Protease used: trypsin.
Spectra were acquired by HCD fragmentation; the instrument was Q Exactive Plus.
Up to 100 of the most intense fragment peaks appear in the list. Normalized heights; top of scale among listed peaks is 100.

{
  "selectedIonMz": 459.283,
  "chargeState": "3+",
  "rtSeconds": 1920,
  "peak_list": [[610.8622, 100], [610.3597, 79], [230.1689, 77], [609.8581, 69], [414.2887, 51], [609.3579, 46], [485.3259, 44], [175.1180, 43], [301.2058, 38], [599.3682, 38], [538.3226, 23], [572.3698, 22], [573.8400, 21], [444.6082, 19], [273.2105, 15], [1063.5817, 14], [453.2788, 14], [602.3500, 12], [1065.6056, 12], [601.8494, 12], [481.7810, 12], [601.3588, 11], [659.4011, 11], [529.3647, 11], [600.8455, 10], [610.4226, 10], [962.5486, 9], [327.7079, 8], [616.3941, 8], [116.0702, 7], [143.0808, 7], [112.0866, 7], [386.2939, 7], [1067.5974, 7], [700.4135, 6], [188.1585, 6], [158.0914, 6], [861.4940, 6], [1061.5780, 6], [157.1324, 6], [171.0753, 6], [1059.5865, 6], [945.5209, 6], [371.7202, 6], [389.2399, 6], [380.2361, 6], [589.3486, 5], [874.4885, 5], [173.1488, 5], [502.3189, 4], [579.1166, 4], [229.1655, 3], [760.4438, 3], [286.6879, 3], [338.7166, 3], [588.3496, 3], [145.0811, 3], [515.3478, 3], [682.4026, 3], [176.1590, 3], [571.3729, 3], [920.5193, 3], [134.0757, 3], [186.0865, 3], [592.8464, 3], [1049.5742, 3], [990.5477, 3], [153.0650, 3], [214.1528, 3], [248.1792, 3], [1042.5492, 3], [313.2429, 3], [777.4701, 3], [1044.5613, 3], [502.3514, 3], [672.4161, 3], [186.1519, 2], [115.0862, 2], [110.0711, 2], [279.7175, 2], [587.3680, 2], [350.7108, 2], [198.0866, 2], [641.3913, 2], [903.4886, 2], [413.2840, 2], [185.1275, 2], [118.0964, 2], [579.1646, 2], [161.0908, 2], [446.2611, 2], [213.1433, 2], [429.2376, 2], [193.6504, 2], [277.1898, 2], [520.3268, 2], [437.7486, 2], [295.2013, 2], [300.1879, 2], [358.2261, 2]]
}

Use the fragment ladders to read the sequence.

Precursor m/z 459.283, charge 3+, neutral mass 1374.827 Da.

y ions read from the C-terminal end; the starting point is water plus a proton (19.018):
y1 175.1180: +156.1002 = R
y? 777.4701: +602.3521 = residues left unassigned
y? 962.5486: +185.0785 = perhaps A + N, or G + Q (order unknown)
Mass difference, last y ion to MH+: 413.29 = perhaps A + L/I, after taking off the terminal +229.16 (order unknown)

b ladder as read from the N-terminus, with a proton (1.007) as the base:
b1 301.2058: +300.1985 = A with the terminal +229.16
b2 414.2887: +113.0829 = L/I
b3 485.3259: +71.0372 = A
b4 599.3682: +114.0423 = N
b5 700.4135: +101.0453 = T

Between the cleavages of b 700.4135 and y 175.1180, by the precursor mass: 501.31 = residues left unassigned

The steps fix [TMT6plex]-ALANT[501.31 Da]R, where a mass stands for residues that they leave open. L is written for L/I.

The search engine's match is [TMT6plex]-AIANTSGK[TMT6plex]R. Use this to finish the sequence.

The gap of 501.31 is SGK[TMT6plex], calculated 501.311.
Calculated mass 1374.835 Da; observed 1374.827 Da.

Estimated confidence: 99%
Peaks accounted for: 175.1180 y1; 295.2013 y3++; 338.7166 y4++; 777.4701 y5; 389.2399 y5++; 446.2611 y6++; 962.5486 y7; 481.7810 y7++; 538.3226 y8++; 301.2058 b1; 414.2887 b2; 485.3259 b3; 599.3682 b4; 700.4135 b5; 601.3588 b8++; 158.0914 y1-NH3; 515.3478 y2-NH3; 572.3698 y3-NH3; 286.6879 y3-NH3++; 659.4011 y4-NH3; 760.4438 y5-NH3; 380.2361 y5-H2O++; 874.4885 y6-NH3; 437.7486 y6-NH3++; 945.5209 y7-NH3; 682.4026 b5-H2O; 592.8464 b8-NH3++; 273.2105 a1; 386.2939 a2; 571.3729 a4; 672.4161 a5; 453.2788 precursor-H2O+++; 502.3189 int(SGK[TMT6plex]); 112.0866 immonium R-NH3; 230.1689 whole tag